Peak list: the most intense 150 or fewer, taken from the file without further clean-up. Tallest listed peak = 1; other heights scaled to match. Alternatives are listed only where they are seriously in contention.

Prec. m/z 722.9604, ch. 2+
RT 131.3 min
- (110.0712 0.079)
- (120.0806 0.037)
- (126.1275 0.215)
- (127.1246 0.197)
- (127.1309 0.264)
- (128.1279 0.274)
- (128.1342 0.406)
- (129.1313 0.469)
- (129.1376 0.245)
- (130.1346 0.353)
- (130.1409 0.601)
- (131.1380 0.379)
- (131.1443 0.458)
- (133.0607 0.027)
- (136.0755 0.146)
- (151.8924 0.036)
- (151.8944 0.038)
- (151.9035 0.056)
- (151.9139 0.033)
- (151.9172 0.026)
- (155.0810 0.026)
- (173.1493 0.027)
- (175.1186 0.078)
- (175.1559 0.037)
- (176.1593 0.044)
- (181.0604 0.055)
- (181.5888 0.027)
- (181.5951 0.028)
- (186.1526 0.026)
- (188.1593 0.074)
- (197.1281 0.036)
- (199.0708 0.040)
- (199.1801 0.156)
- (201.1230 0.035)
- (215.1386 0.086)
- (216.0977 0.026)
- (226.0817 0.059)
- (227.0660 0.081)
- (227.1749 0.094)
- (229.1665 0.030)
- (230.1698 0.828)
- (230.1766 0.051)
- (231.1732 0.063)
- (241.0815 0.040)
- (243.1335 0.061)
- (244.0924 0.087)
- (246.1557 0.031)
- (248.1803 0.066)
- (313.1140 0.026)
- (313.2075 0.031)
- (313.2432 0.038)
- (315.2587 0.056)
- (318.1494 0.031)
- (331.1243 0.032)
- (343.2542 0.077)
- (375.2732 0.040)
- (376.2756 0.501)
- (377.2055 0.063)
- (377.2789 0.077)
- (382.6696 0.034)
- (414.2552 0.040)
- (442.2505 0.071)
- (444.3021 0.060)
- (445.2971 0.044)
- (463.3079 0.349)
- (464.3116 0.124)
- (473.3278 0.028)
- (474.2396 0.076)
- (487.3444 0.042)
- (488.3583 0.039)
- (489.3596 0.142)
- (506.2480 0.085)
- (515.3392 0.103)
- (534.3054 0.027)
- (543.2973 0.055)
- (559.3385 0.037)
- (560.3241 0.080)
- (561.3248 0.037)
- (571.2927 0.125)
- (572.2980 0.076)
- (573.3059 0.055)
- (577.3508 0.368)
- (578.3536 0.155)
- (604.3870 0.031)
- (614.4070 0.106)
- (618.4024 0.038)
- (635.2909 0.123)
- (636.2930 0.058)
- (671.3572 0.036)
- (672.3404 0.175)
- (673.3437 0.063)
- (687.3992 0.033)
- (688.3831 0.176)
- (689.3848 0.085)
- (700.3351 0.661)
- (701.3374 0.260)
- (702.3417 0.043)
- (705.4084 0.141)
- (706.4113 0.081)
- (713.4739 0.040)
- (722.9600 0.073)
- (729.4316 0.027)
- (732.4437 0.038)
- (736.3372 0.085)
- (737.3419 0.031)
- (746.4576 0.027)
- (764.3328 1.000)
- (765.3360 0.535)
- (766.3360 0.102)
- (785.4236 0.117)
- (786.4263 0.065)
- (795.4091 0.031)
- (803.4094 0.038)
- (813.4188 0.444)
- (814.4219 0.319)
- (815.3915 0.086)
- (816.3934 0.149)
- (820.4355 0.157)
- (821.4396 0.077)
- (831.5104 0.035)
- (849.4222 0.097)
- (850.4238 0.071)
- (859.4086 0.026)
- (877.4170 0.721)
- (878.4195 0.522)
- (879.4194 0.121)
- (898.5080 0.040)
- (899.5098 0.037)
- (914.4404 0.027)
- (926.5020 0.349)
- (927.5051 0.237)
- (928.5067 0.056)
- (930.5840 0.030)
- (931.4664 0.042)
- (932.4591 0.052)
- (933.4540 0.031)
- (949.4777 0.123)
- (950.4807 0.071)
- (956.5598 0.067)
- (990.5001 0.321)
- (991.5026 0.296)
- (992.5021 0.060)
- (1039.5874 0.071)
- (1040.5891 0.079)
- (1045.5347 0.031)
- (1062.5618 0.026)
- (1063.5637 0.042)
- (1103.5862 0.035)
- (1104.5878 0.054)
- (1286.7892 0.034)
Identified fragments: 376.2756: y(1) +K(tmt), 489.3596: y(2) +L, 604.3870: y(3) +D, 732.4437: y(4) +Q, 831.5104: y(5) +V, 930.5840: y(6) +V, 343.2542: b(1) +(tmt)-L, 444.3021: b(2) +T, 515.3392: b(3) +A, 614.4070: b(4) +V, 713.4739: b(5) +V, 956.5598: b(7) +QD, 315.2587: a(1), 487.3444: a(3), 722.9600: prec++, 230.1698: tag ion, 126.1275: tag reporter, 127.1246: tag reporter, 127.1309: tag reporter, 128.1279: tag reporter, 128.1342: tag reporter, 129.1313: tag reporter, 129.1376: tag reporter, 130.1346: tag reporter, 130.1409: tag reporter, 131.1380: tag reporter, 131.1443: tag reporter, 231.1732: tag ion isotope, 377.2789: y(1) isotope
Candidates:
1. (tmt)-LTAVVQDLK(tmt) [probable]
Molecular formula: C60[13C]8H119N13[15N]2O18 | Intensity explained: 32% | Bond coverage: 8 of 8 | Protein: BICD cargo adaptor 1 (BICD1, A0A8D1A040) | Position in protein: 133-141 | Organism: Sus scrofa | Order taken from the database: none
Likely co-fragmented peptide: (tmt)-M(ox)EEEILLLEDQNSK(tmt), 3+, precursor 722.39. Ions: 463.3079: y(2), 506.2480: b(2), 577.3508: y(3), 635.2909: b(3), 705.4084: y(4), 764.3328: b(4), 820.4355: y(5), 877.4170: b(5), 949.4777: y(6), 990.5001: b(6), 1062.5618: y(7), 1103.5862: b(7)

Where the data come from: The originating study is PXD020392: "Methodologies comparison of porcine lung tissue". The material is from Sus scrofa domesticus. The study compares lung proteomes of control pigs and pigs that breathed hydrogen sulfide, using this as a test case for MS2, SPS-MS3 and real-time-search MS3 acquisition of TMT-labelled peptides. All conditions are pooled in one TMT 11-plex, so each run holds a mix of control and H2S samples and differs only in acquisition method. Experimental condition: material: lung tissue; tmt mix: control and hydrogen sulfide inhalation lung samples; fraction: fraction 4. The sample was digested using trypsin. Instrument = Orbitrap Fusion Lumos; fragmentation = HCD.